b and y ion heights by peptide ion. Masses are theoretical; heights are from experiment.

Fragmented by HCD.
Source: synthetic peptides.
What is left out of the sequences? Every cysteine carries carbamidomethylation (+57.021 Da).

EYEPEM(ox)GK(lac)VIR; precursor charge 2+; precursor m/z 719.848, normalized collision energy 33
<pre>
m/z 175.119 (33) <y1>
m/z 288.203 (26) <y2>
m/z 293.113 (28) <b2>
m/z 387.271 (25) <y3>
m/z 396.226 (3) <y6^2>
m/z 422.156 (3) <b3>
m/z 460.747 (3) <y7^2>
m/z 509.273 (100) <y8^2>
m/z 587.388 (7) <y4>
m/z 644.409 (49) <y5>
m/z 791.444 (34) <y6>
m/z 920.487 (22) <y7>
m/z 1017.540 (86) <y8>
m/z 1146.582 (10) <y9>
</pre>

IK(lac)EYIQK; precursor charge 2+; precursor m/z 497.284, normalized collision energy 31
<pre>
m/z 147.113 (82) <y1>
m/z 275.171 (41) <y2>
m/z 314.207 (58) <b2>
m/z 388.255 (26) <y3>
m/z 424.232 (5) <b6^2>
m/z 440.742 (33) <y6^2>
m/z 443.250 (44) <b3>
m/z 551.319 (37) <y4>
m/z 606.313 (44) <b4>
m/z 680.361 (100) <y5>
m/z 719.397 (10) <b5>
m/z 847.456 (1) <b6>
m/z 880.477 (100) <y6>
</pre>

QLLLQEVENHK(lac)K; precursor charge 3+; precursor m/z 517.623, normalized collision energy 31
<pre>
m/z 147.113 (85) <y1>
m/z 242.150 (65) <b2>
m/z 299.669 (8) <y4^2>
m/z 347.229 (57) <y2>
m/z 355.234 (32) <b3>
m/z 364.190 (41) <y5^2>
m/z 413.725 (42) <y6^2>
m/z 478.246 (21) <y7^2>
m/z 484.288 (43) <y3>
m/z 542.275 (58) <y8^2>
m/z 596.377 (4) <b5>
m/z 598.331 (53) <y4>
m/z 598.817 (95) <y9^2>
m/z 655.359 (32) <y10^2>
m/z 711.901 (4) <y11^2>
m/z 725.419 (3) <b6>
m/z 727.373 (100) <y5>
m/z 826.442 (52) <y6>
m/z 955.484 (56) <y7>
m/z 1083.543 (12) <y8>
m/z 1196.627 (8) <y9>
</pre>

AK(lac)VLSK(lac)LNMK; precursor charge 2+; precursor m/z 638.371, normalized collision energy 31
<pre>
m/z 147.113 (66) <y1>
m/z 272.160 (100) <b2>
m/z 278.153 (7) <y2>
m/z 286.176 (2) <b5^2>
m/z 371.229 (30) <b3>
m/z 392.196 (20) <y3>
m/z 484.313 (3) <b4>
m/z 505.280 (16) <y4>
m/z 602.852 (1) <y9^2>
m/z 705.396 (18) <y5>
m/z 792.428 (17) <y6>
m/z 905.512 (41) <y7>
m/z 1004.581 (53) <y8>
m/z 1204.697 (1) <y9>
</pre>

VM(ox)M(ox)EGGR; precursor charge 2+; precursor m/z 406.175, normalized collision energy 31
<pre>
m/z 175.119 (8) <y1>
m/z 232.140 (4) <y2>
m/z 247.111 (26) <b2>
m/z 283.124 (10) <y5^2>
m/z 289.162 (26) <y3>
m/z 356.641 (70) <y6^2>
m/z 394.146 (5) <b3>
m/z 418.204 (28) <y4>
m/z 523.189 (1) <b4>
m/z 565.240 (100) <y5>
m/z 712.275 (33) <y6>
</pre>

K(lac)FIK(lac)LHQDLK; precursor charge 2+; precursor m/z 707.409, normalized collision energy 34
<pre>
m/z 147.113 (100) <y1>
m/z 260.197 (44) <y2>
m/z 348.192 (65) <b2>
m/z 375.224 (9) <y3>
m/z 461.276 (59) <b3>
m/z 477.274 (6) <y7^2>
m/z 503.282 (22) <y4>
m/z 533.816 (13) <y8^2>
m/z 577.814 (6) <b8^2>
m/z 640.341 (59) <y5>
m/z 661.392 (14) <b4>
m/z 753.425 (50) <y6>
m/z 774.476 (10) <b5>
m/z 911.535 (10) <b6>
m/z 953.541 (74) <y7>
m/z 1039.594 (6) <b7>
m/z 1066.625 (82) <y8>
m/z 1154.620 (33) <b8>
m/z 1213.694 (33) <y9>
</pre>

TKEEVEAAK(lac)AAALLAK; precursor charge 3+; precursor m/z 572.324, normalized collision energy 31
<pre>
m/z 147.113 (76) <y1>
m/z 180.100 (68) <b3^2>
m/z 218.150 (59) <y2>
m/z 230.150 (28) <b2>
m/z 329.218 (3) <y7^2>
m/z 331.234 (36) <y3>
m/z 394.195 (6) <b7^2>
m/z 429.276 (60) <y8^2>
m/z 444.318 (16) <y4>
m/z 488.235 (21) <b4>
m/z 515.355 (31) <y5>
m/z 529.772 (3) <b9^2>
m/z 586.392 (60) <y6>
m/z 587.304 (31) <b5>
m/z 600.809 (7) <b11^2>
m/z 636.328 (10) <b12^2>
m/z 657.429 (100) <y7>
m/z 716.346 (11) <b6>
m/z 787.383 (21) <b7>
m/z 807.459 (6) <y15^2>
m/z 857.545 (29) <y8>
m/z 858.420 (20) <b8>
m/z 928.583 (6) <y9>
m/z 999.620 (8) <y10>
m/z 1058.536 (4) <b9>
</pre>

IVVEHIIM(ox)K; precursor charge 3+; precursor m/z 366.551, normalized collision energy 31
<pre>
m/z 147.113 (68) <y1>
m/z 213.160 (21) <b2>
m/z 294.148 (18) <y2>
m/z 329.191 (62) <y5^2>
m/z 393.713 (21) <y6^2>
m/z 407.232 (29) <y3>
m/z 441.271 (2) <b4>
m/z 443.247 (100) <y7^2>
m/z 492.781 (57) <y8^2>
m/z 520.316 (25) <y4>
m/z 578.330 (10) <b5>
m/z 657.375 (29) <y5>
m/z 691.414 (6) <b6>
m/z 786.418 (20) <y6>
m/z 885.486 (3) <y7>
</pre>

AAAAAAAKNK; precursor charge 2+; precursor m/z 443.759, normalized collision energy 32
<pre>
m/z 143.081 (51) <b2>
m/z 147.113 (5) <y1>
m/z 214.119 (5) <b3>
m/z 285.156 (12) <b4>
m/z 356.193 (6) <b5>
m/z 408.240 (1) <y9^2>
m/z 427.230 (2) <b6>
m/z 460.288 (7) <y4>
m/z 531.325 (100) <y5>
m/z 740.405 (1) <b9>
m/z 744.436 (96) <y8>
m/z 815.473 (10) <y9>
</pre>

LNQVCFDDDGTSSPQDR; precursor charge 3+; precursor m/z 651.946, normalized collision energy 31
<pre>
m/z 175.119 (57) <y1>
m/z 228.134 (25) <b2>
m/z 258.132 (69) <y4^2>
m/z 290.146 (13) <y2>
m/z 356.193 (36) <b3>
m/z 418.204 (11) <y3>
m/z 455.261 (21) <b4>
m/z 515.257 (100) <y4>
m/z 602.289 (41) <y5>
m/z 615.292 (10) <b5>
m/z 670.273 (5) <y12^2>
m/z 689.321 (89) <y6>
m/z 750.289 (1) <y13^2>
m/z 762.360 (2) <b6>
m/z 790.369 (19) <y7>
m/z 847.390 (18) <y8>
m/z 877.387 (3) <b7>
m/z 992.414 (2) <b8>
m/z 1077.444 (3) <y10>
m/z 1107.441 (4) <b9>
m/z 1192.471 (5) <y11>
m/z 1499.570 (1) <y13>
</pre>

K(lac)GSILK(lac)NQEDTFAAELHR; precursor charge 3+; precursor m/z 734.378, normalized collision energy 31
<pre>
m/z 173.092 (13) <b3^2>
m/z 175.119 (100) <y1>
m/z 258.145 (40) <b2>
m/z 277.656 (3) <y4^2>
m/z 312.178 (26) <y2>
m/z 313.174 (19) <y5^2>
m/z 345.177 (40) <b3>
m/z 348.693 (5) <y6^2>
m/z 425.262 (22) <y3>
m/z 443.256 (9) <b7^2>
m/z 458.261 (21) <b4>
m/z 472.751 (9) <y8^2>
m/z 507.285 (11) <b8^2>
m/z 530.265 (14) <y9^2>
m/z 554.305 (10) <y4>
m/z 571.345 (17) <b5>
m/z 571.806 (2) <b9^2>
m/z 594.786 (3) <y10^2>
m/z 625.342 (42) <y5>
m/z 658.815 (1) <y11^2>
m/z 679.844 (2) <b11^2>
m/z 696.379 (43) <y6>
m/z 753.378 (17) <b12^2>
m/z 771.461 (11) <b6>
m/z 788.896 (7) <b13^2>
m/z 815.895 (3) <y13^2>
m/z 843.447 (25) <y7>
m/z 872.437 (9) <y14^2>
m/z 885.504 (3) <b7>
m/z 928.979 (1) <y15^2>
m/z 944.495 (16) <y8>
m/z 945.478 (9) <b16^2>
m/z 972.495 (2) <y16^2>
m/z 1001.005 (4) <y17^2>
m/z 1013.563 (3) <b8>
m/z 1059.522 (20) <y9>
m/z 1142.605 (4) <b9>
m/z 1188.564 (12) <y10>
m/z 1316.623 (5) <y11>
m/z 1358.680 (4) <b11>
m/z 1430.666 (6) <y12>
m/z 1576.785 (1) <b13>
</pre>